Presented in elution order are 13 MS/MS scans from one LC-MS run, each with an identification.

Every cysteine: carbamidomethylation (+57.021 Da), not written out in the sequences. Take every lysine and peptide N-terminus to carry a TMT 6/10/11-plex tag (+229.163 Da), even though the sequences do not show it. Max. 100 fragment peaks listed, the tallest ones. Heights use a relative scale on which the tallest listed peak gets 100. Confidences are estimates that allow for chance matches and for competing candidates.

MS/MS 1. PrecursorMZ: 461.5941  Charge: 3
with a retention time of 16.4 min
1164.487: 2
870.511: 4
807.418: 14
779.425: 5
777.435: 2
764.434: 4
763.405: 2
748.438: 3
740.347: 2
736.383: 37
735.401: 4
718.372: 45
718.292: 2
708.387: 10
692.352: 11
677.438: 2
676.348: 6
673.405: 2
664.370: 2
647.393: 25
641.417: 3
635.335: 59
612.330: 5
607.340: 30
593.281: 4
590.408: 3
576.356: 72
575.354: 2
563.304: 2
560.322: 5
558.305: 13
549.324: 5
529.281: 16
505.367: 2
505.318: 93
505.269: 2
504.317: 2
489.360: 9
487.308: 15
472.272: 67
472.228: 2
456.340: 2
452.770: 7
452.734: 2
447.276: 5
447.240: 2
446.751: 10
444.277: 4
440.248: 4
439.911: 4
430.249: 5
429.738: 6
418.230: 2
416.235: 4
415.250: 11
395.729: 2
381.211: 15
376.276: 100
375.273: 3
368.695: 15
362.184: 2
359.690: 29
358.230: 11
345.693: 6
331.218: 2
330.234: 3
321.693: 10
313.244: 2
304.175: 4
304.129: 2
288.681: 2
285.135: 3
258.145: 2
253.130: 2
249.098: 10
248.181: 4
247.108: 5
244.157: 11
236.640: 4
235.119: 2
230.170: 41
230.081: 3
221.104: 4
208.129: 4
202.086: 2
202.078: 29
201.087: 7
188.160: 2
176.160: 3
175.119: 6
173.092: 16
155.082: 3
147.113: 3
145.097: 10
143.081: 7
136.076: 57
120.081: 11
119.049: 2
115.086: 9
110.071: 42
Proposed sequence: QGGYTAAEK
ID confidence: high
Annotation:
mz,ion
376.28,y1
505.32,y2
576.36,y3
288.68,y3++
647.39,y4
748.44,y5
358.23,b1
415.25,b2
472.27,b3
635.34,b4
736.38,b5
807.42,b6
487.31,y2-H2O
244.16,y2-H2O++
718.37,b5-H2O
330.23,a1
444.28,a3
607.34,a4
708.39,a5
779.43,a6
115.09,int. AA-CO
143.08,int. AA
145.10,int. TA-CO
155.08,int. TA-H2O
173.09,int. TA
201.09,int. AE
136.08,imm. Y
230.17,cleaved tag

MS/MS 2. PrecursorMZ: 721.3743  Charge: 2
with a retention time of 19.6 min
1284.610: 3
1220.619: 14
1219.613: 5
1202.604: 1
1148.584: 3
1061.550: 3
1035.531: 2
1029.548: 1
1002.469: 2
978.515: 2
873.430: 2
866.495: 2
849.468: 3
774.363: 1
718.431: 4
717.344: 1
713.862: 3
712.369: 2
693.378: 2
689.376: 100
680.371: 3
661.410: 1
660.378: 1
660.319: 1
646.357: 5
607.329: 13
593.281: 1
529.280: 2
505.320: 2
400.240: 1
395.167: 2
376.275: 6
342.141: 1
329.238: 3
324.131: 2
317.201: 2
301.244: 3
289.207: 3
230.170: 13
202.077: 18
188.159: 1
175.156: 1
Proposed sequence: SM[+15.9949]EMGGVEK
ID confidence: fairly high
Annotation:
mz,ion
376.28,y1
505.32,y2
661.41,y4
718.43,y5
849.47,y6
978.52,y7
317.20,b1
593.28,b3
1061.55,y8-CH4SO
400.24,b2-CH4SO
529.28,b3-CH4SO
717.34,b5-CH4SO
774.36,b6-CH4SO
873.43,b7-CH4SO
289.21,a1
689.38,p-CH4SO++
712.37,p-H2O++
230.17,cleaved tag

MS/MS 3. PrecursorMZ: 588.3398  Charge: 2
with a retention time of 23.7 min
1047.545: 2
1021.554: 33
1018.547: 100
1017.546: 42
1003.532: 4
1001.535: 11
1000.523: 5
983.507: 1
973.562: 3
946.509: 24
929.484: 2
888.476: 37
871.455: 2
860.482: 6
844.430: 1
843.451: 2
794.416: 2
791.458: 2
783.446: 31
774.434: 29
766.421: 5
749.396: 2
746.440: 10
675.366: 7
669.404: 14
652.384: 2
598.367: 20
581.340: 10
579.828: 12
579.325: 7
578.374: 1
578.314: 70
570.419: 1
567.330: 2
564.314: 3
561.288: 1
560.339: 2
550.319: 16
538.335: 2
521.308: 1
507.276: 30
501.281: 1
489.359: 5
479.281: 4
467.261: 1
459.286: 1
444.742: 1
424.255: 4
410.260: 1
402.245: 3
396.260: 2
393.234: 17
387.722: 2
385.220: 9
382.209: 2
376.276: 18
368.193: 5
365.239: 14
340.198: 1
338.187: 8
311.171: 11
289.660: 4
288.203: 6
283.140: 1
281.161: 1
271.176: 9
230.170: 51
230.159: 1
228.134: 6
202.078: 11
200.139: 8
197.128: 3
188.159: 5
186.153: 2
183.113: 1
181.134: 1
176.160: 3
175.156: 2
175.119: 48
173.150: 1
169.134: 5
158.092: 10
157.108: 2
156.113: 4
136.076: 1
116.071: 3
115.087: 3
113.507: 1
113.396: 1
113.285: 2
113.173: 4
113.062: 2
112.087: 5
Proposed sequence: YNAPVNLR
ID confidence: high
Annotation:
mz,ion
175.12,y1
288.20,y2
402.25,y3
598.37,y5
669.40,y6
783.45,y7
393.23,b1
507.28,b2
578.31,b3
675.37,b4
774.43,b5
888.48,b6
157.11,y1-H2O
158.09,y1-NH3
271.18,y2-NH3
385.22,y3-NH3
581.34,y5-NH3
652.38,y6-NH3
766.42,y7-NH3
561.29,b3-NH3
871.46,b6-NH3
365.24,a1
479.28,a2
550.32,a3
746.44,a5
860.48,a6
579.83,p-NH3++
169.13,int. PV-CO
197.13,int. PV
200.14,int. NL-CO
228.13,int. NL
283.14,int. NAP
311.17,int. PVN
382.21,int. NAPV
424.26,int. PVNL
112.09,imm. R-NH3
136.08,imm. Y
230.17,cleaved tag

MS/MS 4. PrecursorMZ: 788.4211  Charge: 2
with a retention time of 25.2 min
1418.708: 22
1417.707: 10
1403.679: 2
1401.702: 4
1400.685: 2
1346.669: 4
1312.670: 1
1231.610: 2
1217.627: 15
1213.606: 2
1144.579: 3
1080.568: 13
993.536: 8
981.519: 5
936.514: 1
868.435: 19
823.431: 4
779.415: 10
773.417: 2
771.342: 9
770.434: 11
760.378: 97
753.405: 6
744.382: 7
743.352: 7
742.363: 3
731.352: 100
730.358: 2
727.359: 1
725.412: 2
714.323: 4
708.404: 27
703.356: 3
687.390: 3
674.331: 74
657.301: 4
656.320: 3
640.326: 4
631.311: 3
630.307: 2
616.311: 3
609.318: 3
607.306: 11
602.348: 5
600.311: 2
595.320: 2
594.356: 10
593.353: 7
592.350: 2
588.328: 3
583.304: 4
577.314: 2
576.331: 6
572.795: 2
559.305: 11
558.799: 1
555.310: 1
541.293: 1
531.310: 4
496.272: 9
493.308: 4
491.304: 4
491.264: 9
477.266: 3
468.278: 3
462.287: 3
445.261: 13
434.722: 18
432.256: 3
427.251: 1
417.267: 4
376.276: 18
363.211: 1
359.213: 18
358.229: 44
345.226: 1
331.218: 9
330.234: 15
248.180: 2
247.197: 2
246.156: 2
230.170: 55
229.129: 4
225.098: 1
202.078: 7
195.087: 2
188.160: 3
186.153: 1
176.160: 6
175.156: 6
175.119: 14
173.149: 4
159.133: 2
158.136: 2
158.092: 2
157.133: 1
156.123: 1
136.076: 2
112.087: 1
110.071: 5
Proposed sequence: EHSGIDLYSVAR
ID confidence: high
Annotation:
mz,ion
175.12,y1
246.16,y2
345.23,y3
432.26,y4
595.32,y5
708.40,y6
823.43,y7
936.51,y8
993.54,y9
1080.57,y10
1217.63,y11
609.32,y11++
359.21,b1
496.27,b2
583.30,b3
640.33,b4
753.41,b5
868.44,b6
434.72,b6++
981.52,b7
491.26,b7++
1144.58,b8
572.80,b8++
1231.61,b9
616.31,b9++
158.09,y1-NH3
229.13,y2-NH3
577.31,y5-H2O
600.31,y11-H2O++
1213.61,b9-H2O
607.31,b9-H2O++
1312.67,b10-H2O
331.22,a1
468.28,a2
555.31,a3
725.41,a5
779.42,p-H2O++
110.07,imm. H
112.09,imm. R-NH3
136.08,imm. Y
230.17,cleaved tag

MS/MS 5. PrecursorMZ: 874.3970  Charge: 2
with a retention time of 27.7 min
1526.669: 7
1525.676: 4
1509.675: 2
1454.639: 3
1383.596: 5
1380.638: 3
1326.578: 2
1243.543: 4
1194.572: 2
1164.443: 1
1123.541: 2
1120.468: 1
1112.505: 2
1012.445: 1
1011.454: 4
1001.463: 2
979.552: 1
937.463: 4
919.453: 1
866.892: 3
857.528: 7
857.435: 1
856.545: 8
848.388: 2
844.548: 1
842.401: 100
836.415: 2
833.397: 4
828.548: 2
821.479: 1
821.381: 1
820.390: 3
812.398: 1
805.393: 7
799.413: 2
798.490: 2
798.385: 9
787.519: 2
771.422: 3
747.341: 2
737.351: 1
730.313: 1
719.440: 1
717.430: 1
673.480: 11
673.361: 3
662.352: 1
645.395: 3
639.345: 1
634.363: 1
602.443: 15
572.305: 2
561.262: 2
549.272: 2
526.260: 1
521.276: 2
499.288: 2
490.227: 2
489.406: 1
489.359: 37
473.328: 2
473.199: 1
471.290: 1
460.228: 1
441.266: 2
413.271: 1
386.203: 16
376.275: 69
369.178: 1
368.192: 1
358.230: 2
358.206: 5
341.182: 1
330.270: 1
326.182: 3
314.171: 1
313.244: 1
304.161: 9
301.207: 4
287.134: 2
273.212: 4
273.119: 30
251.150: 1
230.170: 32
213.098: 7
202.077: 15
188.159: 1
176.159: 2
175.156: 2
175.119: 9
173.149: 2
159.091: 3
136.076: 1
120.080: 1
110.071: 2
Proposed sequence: AGM[+15.9949]MTYTWAGEER
ID confidence: fairly high
Annotation:
mz,ion
175.12,y1
304.16,y2
490.23,y4
561.26,y5
747.34,y6
848.39,y7
1011.45,y8
1112.51,y9
1243.54,y10
301.21,b1
358.23,b2
737.35,b5
1001.46,b7
287.13,y2-NH3
473.20,y4-NH3
730.31,y6-NH3
1326.58,y11-CH4SO
1383.60,y12-CH4SO
441.27,b3-CH4SO
572.31,b4-CH4SO
836.42,b6-CH4SO
937.46,b7-CH4SO
1123.54,b8-CH4SO
1380.64,b11-CH4SO
273.21,a1
842.40,p-CH4SO++
136.08,imm. Y
159.09,imm. W
230.17,cleaved tag

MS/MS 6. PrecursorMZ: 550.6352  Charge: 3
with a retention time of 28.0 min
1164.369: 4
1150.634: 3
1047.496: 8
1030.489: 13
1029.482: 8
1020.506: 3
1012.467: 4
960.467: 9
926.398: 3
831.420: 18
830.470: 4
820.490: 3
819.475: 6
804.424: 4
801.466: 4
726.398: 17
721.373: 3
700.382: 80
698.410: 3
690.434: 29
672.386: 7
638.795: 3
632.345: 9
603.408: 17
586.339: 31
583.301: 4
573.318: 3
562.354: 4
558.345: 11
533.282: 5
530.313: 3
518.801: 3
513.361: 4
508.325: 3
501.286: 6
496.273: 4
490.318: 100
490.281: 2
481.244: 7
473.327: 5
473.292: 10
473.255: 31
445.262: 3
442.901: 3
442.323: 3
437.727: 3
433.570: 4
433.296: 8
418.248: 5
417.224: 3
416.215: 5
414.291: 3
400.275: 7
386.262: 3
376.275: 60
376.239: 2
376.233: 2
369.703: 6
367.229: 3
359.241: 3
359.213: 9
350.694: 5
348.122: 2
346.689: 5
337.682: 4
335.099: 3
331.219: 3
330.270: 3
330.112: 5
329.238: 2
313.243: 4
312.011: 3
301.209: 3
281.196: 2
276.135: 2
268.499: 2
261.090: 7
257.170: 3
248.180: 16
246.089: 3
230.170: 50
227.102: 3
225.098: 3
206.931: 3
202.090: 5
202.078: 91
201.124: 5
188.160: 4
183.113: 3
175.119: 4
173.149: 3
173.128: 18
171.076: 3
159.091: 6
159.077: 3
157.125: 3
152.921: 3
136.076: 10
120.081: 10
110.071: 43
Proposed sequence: ENLNMESINK
ID confidence: high
Annotation:
mz,ion
376.28,y1
490.32,y2
603.41,y3
690.43,y4
819.48,y5
359.21,b1
473.26,b2
586.34,b3
700.38,b4
831.42,b5
960.47,b6
1047.50,b7
473.29,y2-NH3
801.47,y5-H2O
1029.48,b7-H2O
331.22,a1
445.26,a2
558.35,a3
672.39,a4
173.13,int. SI-CO
183.11,int. SI-H2O
201.12,int. SI
246.09,int. NM
261.09,int. ME
330.11,int. MES-H2O
348.12,int. MES
230.17,cleaved tag

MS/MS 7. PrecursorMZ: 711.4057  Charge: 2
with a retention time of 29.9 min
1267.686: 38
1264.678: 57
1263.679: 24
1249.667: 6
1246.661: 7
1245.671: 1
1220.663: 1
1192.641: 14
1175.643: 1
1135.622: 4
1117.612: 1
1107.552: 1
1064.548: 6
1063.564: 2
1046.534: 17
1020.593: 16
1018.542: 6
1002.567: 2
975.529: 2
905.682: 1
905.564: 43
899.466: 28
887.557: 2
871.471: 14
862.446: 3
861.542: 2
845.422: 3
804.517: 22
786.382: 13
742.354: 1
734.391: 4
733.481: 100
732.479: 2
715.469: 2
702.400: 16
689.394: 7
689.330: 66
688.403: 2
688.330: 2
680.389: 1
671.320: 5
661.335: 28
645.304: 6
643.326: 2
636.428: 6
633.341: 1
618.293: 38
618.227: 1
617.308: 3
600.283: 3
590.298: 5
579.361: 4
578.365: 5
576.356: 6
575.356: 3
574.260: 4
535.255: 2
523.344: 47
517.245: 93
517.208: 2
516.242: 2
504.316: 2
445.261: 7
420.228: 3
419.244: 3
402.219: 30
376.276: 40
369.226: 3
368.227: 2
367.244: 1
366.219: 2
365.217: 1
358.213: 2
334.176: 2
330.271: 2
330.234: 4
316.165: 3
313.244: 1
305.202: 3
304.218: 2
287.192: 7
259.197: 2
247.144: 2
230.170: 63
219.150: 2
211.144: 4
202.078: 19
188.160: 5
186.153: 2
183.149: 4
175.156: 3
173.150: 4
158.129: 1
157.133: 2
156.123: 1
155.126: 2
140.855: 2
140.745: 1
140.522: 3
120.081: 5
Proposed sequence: GDDTAPIFK
ID confidence: high
Annotation:
mz,ion
376.28,y1
523.34,y2
636.43,y3
733.48,y4
367.24,y4++
804.52,y5
905.56,y6
1020.59,y7
1135.62,y8
287.19,b1
402.22,b2
517.25,b3
618.29,b4
689.33,b5
786.38,b6
899.47,b7
1046.53,b8
715.47,y4-H2O
887.56,y6-H2O
1117.61,y8-H2O
600.28,b4-H2O
671.32,b5-H2O
259.20,a1
590.30,a4
661.34,a5
871.47,a7
1018.54,a8
702.40,p-H2O++
183.15,int. PI-CO
211.14,int. PI
358.21,int. PIF
120.08,imm. F
230.17,cleaved tag

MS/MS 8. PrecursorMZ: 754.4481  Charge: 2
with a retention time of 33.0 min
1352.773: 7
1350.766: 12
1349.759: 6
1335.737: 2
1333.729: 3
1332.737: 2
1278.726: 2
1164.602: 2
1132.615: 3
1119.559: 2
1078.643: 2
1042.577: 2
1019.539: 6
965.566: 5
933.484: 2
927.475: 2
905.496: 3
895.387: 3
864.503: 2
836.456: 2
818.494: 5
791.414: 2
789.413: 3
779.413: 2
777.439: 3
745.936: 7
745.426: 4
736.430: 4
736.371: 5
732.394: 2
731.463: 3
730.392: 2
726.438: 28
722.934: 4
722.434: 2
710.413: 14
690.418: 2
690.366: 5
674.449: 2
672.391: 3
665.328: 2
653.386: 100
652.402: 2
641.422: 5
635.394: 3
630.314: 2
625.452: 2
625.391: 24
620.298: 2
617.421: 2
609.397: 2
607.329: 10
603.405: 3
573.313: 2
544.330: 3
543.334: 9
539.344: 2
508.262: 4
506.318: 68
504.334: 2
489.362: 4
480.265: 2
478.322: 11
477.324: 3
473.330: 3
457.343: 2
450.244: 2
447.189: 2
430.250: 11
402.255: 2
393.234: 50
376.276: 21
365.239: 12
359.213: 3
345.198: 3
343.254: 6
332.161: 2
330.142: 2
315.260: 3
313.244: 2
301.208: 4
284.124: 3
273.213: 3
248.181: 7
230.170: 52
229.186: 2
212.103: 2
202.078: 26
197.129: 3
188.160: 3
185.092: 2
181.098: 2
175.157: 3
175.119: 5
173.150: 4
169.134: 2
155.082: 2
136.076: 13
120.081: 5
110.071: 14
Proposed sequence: AELFSQNIK
ID confidence: fairly high
Annotation:
mz,ion
376.28,y1
489.36,y2
603.41,y3
731.46,y4
818.49,y5
965.57,y6
1078.64,y7
301.21,b1
430.25,b2
543.33,b3
777.44,b5
905.50,b6
1019.54,b7
1132.62,b8
672.39,b4-H2O
273.21,a1
402.26,a2
745.94,p-NH3++
120.08,imm. F
230.17,cleaved tag

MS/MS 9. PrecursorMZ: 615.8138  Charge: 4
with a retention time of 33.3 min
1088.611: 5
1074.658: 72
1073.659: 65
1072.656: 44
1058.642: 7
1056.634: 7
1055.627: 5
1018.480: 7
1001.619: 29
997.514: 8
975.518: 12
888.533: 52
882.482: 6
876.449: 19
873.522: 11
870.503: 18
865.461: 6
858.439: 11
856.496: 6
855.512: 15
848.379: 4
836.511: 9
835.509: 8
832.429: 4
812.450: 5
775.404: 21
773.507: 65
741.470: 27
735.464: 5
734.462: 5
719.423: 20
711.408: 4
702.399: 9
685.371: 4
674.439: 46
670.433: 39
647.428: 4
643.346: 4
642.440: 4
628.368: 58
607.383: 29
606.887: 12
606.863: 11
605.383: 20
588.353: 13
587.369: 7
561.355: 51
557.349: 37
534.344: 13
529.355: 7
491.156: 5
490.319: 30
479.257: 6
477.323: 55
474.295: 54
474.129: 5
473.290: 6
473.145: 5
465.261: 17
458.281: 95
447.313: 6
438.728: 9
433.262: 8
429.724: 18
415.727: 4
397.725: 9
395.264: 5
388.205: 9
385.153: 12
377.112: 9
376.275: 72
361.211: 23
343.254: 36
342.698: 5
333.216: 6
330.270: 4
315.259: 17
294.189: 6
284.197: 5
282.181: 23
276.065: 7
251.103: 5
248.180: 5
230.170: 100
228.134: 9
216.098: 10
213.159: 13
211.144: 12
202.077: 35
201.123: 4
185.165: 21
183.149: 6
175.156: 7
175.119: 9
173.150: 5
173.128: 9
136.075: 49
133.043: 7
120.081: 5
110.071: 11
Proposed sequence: MLPGM[+15.9949]TVINTCDYNQTK
ID confidence: high
Annotation:
mz,ion
376.28,y1
477.32,y2
605.38,y3
719.42,y4
882.48,y5
997.51,y6
361.21,b1
474.30,b2
628.37,b4
775.40,b5
876.45,b6
975.52,b7
1088.61,b8
587.37,y3-H2O
588.35,y3-NH3
294.19,y3-H2O++
702.40,y4-NH3
865.46,y5-NH3
711.41,b5-CH4SO
812.45,b6-CH4SO
858.44,b6-H2O
333.22,a1
377.11,int. TCD
491.16,int. NTCD
133.04,imm. C(cam)
136.08,imm. Y
230.17,cleaved tag

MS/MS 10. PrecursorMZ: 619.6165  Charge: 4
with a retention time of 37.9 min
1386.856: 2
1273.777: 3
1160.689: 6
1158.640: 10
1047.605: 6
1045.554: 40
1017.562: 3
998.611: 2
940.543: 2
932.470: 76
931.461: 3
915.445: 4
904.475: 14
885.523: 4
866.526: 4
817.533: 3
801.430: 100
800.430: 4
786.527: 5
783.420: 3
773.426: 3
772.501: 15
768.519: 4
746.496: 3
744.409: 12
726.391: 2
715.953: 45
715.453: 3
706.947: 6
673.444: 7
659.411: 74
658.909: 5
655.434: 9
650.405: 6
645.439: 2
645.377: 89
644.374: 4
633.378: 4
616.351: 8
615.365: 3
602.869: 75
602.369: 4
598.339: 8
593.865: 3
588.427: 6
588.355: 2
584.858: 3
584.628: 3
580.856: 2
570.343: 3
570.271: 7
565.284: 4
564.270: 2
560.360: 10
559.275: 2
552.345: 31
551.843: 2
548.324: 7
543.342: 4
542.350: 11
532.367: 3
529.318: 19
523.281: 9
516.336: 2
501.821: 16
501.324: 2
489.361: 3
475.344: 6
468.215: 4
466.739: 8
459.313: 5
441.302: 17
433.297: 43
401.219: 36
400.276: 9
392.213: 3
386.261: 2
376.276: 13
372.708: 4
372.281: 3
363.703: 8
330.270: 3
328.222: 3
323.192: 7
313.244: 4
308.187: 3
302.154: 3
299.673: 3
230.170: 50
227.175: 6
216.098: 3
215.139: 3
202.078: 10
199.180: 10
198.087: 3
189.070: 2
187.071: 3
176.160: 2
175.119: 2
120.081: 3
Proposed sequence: GIESQGMLLLTTKPDGK
ID confidence: high
Annotation:
mz,ion
376.28,y1
433.30,y2
548.32,y3
645.38,y4
323.19,y4++
501.82,y5++
552.35,y6++
602.87,y7++
659.41,y8++
715.95,y9++
772.50,y10++
866.53,y12++
400.28,b2
529.32,b3
616.35,b4
744.41,b5
801.43,b6
932.47,b7
1045.55,b8
1158.64,b9
543.34,y6-H2O++
593.87,y7-H2O++
650.41,y8-H2O++
706.95,y9-H2O++
598.34,b4-H2O
783.42,b6-H2O
915.45,b7-NH3
372.28,a2
501.32,a3
588.36,a4
904.48,a7
1017.56,a8
615.37,p-NH3++++
189.07,int. GM
198.09,int. SQ-H2O
199.18,int. LL-CO
215.14,int. LT
216.10,int. SQ
227.18,int. LL
302.15,int. GML
328.22,int. LLT
441.30,int. TK-H2O
459.31,int. TK
542.35,int. TTK-H2O
560.36,int. TTK
570.34,int. KPD
673.44,int. LTTK
230.17,cleaved tag

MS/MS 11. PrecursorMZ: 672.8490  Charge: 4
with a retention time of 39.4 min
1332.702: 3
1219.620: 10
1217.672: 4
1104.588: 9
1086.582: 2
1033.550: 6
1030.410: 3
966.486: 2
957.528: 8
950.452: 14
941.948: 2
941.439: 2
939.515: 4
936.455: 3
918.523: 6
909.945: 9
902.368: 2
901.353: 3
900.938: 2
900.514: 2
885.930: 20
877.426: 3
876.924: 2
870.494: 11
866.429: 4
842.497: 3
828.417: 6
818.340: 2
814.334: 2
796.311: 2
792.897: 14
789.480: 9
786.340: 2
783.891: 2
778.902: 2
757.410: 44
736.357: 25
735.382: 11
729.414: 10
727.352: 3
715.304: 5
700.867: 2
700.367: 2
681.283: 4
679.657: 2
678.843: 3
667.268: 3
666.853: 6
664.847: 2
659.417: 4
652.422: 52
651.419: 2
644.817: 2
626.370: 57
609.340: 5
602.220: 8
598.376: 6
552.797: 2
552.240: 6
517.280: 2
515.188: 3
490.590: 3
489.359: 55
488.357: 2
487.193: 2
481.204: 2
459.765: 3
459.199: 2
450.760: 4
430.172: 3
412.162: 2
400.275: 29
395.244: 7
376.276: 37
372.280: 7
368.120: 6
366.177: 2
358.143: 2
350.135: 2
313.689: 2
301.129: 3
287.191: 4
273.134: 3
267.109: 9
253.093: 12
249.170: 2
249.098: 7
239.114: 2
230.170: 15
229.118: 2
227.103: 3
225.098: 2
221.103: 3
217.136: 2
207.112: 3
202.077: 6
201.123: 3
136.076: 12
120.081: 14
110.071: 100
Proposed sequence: GLPEMISFDHDLADEHYLK
ID confidence: high
Annotation:
mz,ion
376.28,y1
489.36,y2
652.42,y3
789.48,y4
395.24,y4++
918.52,y5
459.77,y5++
1033.55,y6
517.28,y6++
552.80,y7++
1217.67,y8
609.34,y8++
1332.70,y9
666.85,y9++
735.38,y10++
490.59,y10+++
866.43,y12++
909.95,y13++
966.49,y14++
287.19,b1
400.28,b2
626.37,b4
757.41,b5
870.49,b6
957.53,b7
1104.59,b8
1219.62,b9
678.84,b10++
736.36,b11++
792.90,b12++
828.42,b13++
885.93,b14++
950.45,b15++
679.66,b16+++
900.51,y5-H2O
450.76,y5-H2O++
900.94,y13-H2O++
939.52,b7-H2O
1086.58,b8-H2O
727.35,b11-H2O++
783.89,b12-H2O++
876.92,b14-H2O++
941.44,b15-H2O++
372.28,a2
598.38,a4
729.41,a5
842.50,a6
201.12,int. IS
225.10,int. DH-CO
227.10,int. PE
229.12,int. DL
239.11,int. EH-CO
249.10,int. EH-H2O
253.09,int. DH
267.11,int. EH
273.13,int. HY-CO
301.13,int. HY
350.14,int. SFD
358.14,int. PEM
366.18,int. HDL
368.12,int. DHD
412.16,int. EHY-H2O
430.17,int. EHY
481.20,int. DHDL
487.19,int. SFDH
515.19,int. FDHD
110.07,imm. H
120.08,imm. F
136.08,imm. Y
230.17,cleaved tag
877.43,b14-H2O++ isotope
941.95,b15-H2O++ isotope

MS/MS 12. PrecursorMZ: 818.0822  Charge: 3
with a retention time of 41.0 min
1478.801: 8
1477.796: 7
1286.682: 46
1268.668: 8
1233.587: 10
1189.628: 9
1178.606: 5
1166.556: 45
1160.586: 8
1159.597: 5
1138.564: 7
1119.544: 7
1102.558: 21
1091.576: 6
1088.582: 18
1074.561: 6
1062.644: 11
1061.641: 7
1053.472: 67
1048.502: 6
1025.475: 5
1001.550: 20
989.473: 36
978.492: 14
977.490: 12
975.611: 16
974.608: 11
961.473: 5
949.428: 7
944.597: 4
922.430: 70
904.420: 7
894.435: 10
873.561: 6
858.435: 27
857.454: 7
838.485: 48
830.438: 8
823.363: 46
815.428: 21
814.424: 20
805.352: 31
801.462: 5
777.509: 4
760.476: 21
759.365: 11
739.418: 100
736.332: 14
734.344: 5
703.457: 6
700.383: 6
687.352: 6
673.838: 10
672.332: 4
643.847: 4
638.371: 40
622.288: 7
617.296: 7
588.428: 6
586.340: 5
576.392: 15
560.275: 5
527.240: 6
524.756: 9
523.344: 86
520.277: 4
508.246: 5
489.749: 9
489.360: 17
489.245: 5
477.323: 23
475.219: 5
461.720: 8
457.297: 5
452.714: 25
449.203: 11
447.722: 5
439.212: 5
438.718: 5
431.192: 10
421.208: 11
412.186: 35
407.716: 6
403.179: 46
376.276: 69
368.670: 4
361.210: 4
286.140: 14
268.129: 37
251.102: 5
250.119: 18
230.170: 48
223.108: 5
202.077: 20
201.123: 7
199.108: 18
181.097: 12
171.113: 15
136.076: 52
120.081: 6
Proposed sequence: MM[+15.9949]GGNSVMLPTSYVTDFK
ID confidence: fairly high
Next best: M[+15.9949]MGGNSVMLPTSYVTDFK - very low
These differ only in where the modification sits.
Annotation for the first candidate:
mz,ion
376.28,y1
523.34,y2
638.37,y3
739.42,y4
838.49,y5
1001.55,y6
1088.58,y7
1189.63,y8
1286.68,y9
643.85,y9++
700.38,y10++
361.21,b1
508.25,b2
622.29,b4
736.33,b5
823.36,b6
922.43,b7
1053.47,b8
1166.56,b9
1268.67,y9-H2O
672.33,b5-CH4SO
759.37,b6-CH4SO
805.35,b6-H2O
858.44,b7-CH4SO
904.42,b7-H2O
989.47,b8-CH4SO
1102.56,b9-CH4SO
894.44,a7
1025.48,a8
1138.56,a9
171.11,int. PT-CO
181.10,int. PT-H2O
199.11,int. PT
201.12,int. VT
223.11,int. SY-CO
251.10,int. SY
268.13,int. PTS-H2O
286.14,int. PTS
449.20,int. PTSY
120.08,imm. F
136.08,imm. Y
230.17,cleaved tag

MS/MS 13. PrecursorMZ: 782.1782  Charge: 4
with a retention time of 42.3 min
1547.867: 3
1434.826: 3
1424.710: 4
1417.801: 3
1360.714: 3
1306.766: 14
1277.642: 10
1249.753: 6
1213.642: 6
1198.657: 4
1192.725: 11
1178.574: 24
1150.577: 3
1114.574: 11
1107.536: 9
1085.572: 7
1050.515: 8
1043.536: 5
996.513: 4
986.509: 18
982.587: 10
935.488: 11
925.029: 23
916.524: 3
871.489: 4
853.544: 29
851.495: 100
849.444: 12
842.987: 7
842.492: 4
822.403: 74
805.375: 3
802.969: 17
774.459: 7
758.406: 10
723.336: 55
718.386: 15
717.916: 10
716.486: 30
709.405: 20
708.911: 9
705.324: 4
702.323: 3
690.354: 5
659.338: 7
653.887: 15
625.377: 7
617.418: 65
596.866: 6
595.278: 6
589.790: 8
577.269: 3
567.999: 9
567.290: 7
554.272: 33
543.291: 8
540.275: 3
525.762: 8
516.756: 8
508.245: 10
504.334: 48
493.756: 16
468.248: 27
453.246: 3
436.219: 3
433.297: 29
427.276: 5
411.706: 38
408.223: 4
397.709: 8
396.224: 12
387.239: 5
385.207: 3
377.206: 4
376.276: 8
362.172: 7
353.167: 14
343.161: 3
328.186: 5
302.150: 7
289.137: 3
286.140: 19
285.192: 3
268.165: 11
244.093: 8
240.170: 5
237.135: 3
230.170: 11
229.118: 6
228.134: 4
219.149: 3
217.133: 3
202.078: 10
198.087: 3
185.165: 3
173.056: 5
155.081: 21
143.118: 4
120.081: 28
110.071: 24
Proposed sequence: M[+15.9949]MSQVLDGAVFPGIQGGPLEHVIAGK
ID confidence: fairly high
Next best: MM[+15.9949]SQVLDGAVFPGIQGGPLEHVIAGK - very low
These differ only in where the modification sits.
Annotation for the first candidate:
mz,ion
376.28,y1
433.30,y2
504.33,y3
617.42,y4
716.49,y5
853.54,y6
427.28,y6++
982.59,y7
1192.73,y9
596.87,y9++
1249.75,y10
625.38,y10++
1306.77,y11
653.89,y11++
1434.83,y12
717.92,y12++
774.46,y13++
802.97,y14++
851.50,y15++
568.00,y15+++
925.03,y16++
377.21,b1
508.25,b2
595.28,b3
723.34,b4
822.40,b5
935.49,b6
1050.52,b7
1107.54,b8
1178.57,b9
1277.64,b10
1424.71,b11
1417.80,y12-NH3
708.91,y12-H2O++
709.41,y12-NH3++
842.49,y15-H2O++
842.99,y15-NH3++
916.52,y16-NH3++
577.27,b3-H2O
659.34,b4-CH4SO
705.32,b4-H2O
758.41,b5-CH4SO
805.38,b5-NH3
871.49,b6-CH4SO
1043.54,b8-CH4SO
1114.57,b9-CH4SO
1213.64,b10-CH4SO
1360.71,b11-CH4SO
1150.58,a9
155.08,int. PG
173.06,int. DG
228.13,int. QV
229.12,int. LD
237.14,int. HV
244.09,int. DGA
268.17,int. PGI
286.14,int. LDG
302.15,int. FPG
328.19,int. VLD
343.16,int. DGAV
385.21,int. VLDG
396.22,int. PGIQ
453.25,int. PGIQG
110.07,imm. H
120.08,imm. F
230.17,cleaved tag

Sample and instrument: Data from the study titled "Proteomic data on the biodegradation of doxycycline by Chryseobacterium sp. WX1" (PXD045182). This one is from Chryseobacterium sp. P567. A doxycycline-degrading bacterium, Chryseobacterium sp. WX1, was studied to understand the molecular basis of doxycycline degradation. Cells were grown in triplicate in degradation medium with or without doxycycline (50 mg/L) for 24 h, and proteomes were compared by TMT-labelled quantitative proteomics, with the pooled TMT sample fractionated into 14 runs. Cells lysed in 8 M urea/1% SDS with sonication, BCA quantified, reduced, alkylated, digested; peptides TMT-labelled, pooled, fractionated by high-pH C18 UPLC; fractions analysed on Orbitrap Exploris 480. Enzymatic digestion was performed using trypsin. How were the spectra acquired? On Orbitrap Exploris 480, using HCD.